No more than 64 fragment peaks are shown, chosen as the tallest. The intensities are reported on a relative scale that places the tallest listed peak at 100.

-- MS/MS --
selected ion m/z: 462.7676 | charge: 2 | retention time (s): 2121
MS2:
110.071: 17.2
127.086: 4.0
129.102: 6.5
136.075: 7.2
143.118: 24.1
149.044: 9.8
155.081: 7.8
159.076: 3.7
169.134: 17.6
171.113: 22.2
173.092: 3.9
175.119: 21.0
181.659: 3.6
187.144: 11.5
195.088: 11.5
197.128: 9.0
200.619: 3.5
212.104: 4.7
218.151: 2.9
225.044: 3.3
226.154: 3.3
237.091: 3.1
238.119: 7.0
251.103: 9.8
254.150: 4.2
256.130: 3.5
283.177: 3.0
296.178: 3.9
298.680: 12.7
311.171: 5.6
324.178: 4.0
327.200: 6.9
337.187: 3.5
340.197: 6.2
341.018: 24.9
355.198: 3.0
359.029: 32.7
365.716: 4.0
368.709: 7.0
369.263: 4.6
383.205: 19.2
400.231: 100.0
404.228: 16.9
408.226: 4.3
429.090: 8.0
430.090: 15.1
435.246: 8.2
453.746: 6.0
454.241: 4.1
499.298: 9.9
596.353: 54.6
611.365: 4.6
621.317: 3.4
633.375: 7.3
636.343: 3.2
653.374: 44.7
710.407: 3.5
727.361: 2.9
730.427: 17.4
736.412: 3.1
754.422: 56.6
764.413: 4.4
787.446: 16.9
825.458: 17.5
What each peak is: y1 (175.12), y4 (400.23), y5 (499.30), y6 (596.35), y6^2 (298.68), y7 (653.37), y8 (754.42), y9 (825.46), b2 (171.11), y4-NH3 (383.21), y7-NH3 (636.34), y8-H2O (736.41), y8-H2O^2 (368.71), y9-H2O^2 (404.23), b3-H2O (254.15), b4-H2O (311.17), b5-H2O (408.23), a2 (143.12), int. GP-CO (127.09), int. GP (155.08), int. TG (159.08), int. PV-CO (169.13), int. AT (173.09), int. PV (197.13), int. TGP-H2O (238.12), int. TGP (256.13), int. TGPV (355.20)
First choice: VATGPVPGAR [high]
Monoisotopic mass: 923.5189 Da
Precursor mass error: +1.9 ppm
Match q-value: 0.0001
Organism: Mycobacterium tuberculosis
Precursor neutral mass: 923.521 Da
Residues the ladder does not order: P7-A9

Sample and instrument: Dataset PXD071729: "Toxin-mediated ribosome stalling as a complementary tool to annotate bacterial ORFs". The sample analysed here came from Mycobacterium tuberculosis H37Rv. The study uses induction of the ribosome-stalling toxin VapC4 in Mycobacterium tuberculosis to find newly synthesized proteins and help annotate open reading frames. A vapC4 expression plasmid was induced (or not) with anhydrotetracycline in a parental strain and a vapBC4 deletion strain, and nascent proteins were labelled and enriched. Protease used: trypsin. The peptides were measured on Orbitrap Eclipse.